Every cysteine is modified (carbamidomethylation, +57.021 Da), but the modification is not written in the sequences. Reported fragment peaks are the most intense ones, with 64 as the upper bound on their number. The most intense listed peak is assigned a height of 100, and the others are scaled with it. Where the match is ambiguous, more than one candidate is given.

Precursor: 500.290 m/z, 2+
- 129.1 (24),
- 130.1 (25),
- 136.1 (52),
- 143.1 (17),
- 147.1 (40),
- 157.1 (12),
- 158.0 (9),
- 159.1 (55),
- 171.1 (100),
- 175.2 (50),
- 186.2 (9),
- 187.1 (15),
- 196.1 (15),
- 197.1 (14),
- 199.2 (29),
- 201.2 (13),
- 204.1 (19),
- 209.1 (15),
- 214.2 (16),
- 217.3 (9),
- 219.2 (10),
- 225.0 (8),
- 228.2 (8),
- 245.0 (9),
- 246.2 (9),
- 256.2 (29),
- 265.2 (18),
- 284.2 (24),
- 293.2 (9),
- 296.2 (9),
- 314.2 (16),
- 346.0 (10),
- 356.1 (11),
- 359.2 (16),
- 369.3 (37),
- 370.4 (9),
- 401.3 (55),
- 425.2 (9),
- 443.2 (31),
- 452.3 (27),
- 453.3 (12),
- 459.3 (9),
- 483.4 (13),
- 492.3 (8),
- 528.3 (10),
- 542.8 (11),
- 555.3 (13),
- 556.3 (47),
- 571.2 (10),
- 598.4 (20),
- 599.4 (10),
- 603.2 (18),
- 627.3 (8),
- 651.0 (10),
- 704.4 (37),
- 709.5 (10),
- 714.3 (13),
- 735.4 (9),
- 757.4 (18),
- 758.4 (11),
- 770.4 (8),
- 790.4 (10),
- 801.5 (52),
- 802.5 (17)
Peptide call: VVPTDELVK, 99%
Formula: C45H78N10O15
Share of listed intensity explained: 34%
Backbone bonds with an ion: 6 of 8
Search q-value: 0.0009
Protein match: Coa-transferase (Alpha subunit) (MSMEI_5841, I7GFY8)
Position in protein: 204-212
Organism: Mycolicibacterium smegmatis
Peak identities: y1 at 147.1, y2 at 246.2, y3 at 359.2, y5 at 603.2, y6 at 704.4, y7 at 801.5, y7++ at 401.3, b2 at 199.2, b3 at 296.2, y1-H2O at 129.1, y1-NH3 at 130.1, y2-H2O at 228.2, a2 at 171.1, y7 13C at 802.5

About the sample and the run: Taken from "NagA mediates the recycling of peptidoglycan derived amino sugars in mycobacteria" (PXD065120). The specimen is from Mycolicibacterium smegmatis. Sample conditions: material: whole cells; medium: Middlebrook 7H9; time: mid-exponential phase (OD600 0.8); genotype: nagA deletion mutant. The sample was digested using trypsin. The spectra were recorded on Orbitrap Fusion. MS2 resolution: low (0.5 m/z tolerance).